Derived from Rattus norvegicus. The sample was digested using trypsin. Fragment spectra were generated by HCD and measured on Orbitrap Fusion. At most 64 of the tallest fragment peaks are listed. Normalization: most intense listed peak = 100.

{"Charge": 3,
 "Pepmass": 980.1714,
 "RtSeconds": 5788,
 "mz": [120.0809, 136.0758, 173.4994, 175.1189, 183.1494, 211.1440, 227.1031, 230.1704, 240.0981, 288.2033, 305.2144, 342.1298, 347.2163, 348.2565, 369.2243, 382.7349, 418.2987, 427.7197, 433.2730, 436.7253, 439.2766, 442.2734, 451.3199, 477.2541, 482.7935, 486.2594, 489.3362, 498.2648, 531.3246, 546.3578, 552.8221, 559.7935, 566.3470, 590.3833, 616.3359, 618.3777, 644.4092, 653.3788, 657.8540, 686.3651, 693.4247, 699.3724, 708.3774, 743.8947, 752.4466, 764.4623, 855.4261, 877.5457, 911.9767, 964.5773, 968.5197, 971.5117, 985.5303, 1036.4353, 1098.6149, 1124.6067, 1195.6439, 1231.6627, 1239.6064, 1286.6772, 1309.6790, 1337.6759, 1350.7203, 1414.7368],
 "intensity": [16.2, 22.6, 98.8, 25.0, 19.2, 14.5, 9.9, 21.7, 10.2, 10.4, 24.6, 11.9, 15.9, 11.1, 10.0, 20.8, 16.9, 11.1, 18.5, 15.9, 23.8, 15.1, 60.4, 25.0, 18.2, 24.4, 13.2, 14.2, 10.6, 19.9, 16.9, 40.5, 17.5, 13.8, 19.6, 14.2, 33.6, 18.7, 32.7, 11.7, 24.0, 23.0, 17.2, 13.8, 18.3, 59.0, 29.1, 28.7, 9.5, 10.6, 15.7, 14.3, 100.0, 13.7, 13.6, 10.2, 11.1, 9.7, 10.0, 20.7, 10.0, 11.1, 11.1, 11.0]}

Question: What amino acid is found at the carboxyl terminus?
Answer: Arginine, i.e. R.

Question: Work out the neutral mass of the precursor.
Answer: That works out to 2937.492 Da: (m/z − 1.00728) × 3.

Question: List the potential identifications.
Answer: [+304.2071]-QLFALSC[+57.0215]AAEEQGMLPEDLSGVIR
Certainty: very high
Competing matches: none

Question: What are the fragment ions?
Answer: imm(F) (120.0809) | y1 (175.1189) | y2 (288.2033) | cleaved tag (305.2144) | PED internal (342.1298) | b1 (433.2730) | y5 (531.3246) | b2 (546.3578) | y6 (644.4092) | b3 (693.4247) | b4 (764.4623) | b5 (877.5457) | b6 (964.5773) | y9 (985.5303) | y10 (1098.6149) | b7 (1124.6067) | b8 (1195.6439) | y12 (1286.6772) | y13 (1414.7368)

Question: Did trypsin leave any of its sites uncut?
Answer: No missed cleavages.